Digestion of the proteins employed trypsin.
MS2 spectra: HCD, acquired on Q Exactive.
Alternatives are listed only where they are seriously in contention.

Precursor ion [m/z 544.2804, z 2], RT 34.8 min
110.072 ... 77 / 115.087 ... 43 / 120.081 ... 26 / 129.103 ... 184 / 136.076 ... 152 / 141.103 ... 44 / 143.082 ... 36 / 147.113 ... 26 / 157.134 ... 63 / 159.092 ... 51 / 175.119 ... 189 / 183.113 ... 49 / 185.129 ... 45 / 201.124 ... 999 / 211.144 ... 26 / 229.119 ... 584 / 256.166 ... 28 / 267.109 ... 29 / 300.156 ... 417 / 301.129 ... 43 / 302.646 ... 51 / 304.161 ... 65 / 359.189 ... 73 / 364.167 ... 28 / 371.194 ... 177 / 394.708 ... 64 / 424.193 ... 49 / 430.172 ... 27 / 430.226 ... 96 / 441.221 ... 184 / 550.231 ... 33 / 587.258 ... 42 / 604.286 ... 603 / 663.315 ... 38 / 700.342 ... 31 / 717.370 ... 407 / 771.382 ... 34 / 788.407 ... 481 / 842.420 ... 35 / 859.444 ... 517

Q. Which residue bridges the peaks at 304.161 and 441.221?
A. Difference 137.060, in line with histidine (H) (residue mass 137.059).

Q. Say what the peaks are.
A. y(1) +R = 175.119 | y(2) +E = 304.161 | y(3) +H = 441.221 | y(4) +Y = 604.286 | y(4)²⁺ = 302.646 | y(5) +I = 717.370 | y(5)²⁺ = 359.189 | y(6) +A = 788.407 | y(6)²⁺ = 394.708 | y(7) +A = 859.444 | y(7)²⁺ = 430.226 | b(2) +DL = 229.119 | b(3) +A = 300.156 | b(4) +A = 371.194 | y(3)-NH3 = 424.193 | y(4)-NH3 = 587.258 | y(5)-NH3 = 700.342 | y(6)-NH3 = 771.382 | y(7)-NH3 = 842.420 | a(2) = 201.124 | internal-AA-CO = 115.087 | internal-AA = 143.082 | internal-LA-CO = 157.134 | internal-LA = 185.129 | internal-LAA = 256.166 | internal-HE = 267.109 | internal-YH = 301.129 | internal-YHE = 430.172 | H immonium = 110.072 | Y immonium = 136.076

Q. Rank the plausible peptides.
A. DLAAIYHER
Posterior probability: 99%

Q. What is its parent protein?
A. Glycerophosphocholine cholinephosphodiesterase ENPP6 (ENPP6, Q6UWR7), residues 183 to 191.

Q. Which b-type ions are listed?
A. b2, b3 and b4.

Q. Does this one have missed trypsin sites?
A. No site was missed.

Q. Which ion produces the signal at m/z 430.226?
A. The ion y(7)²⁺ accounts for m/z 430.226: the last 7 residues (AAIYHER), charge 2+.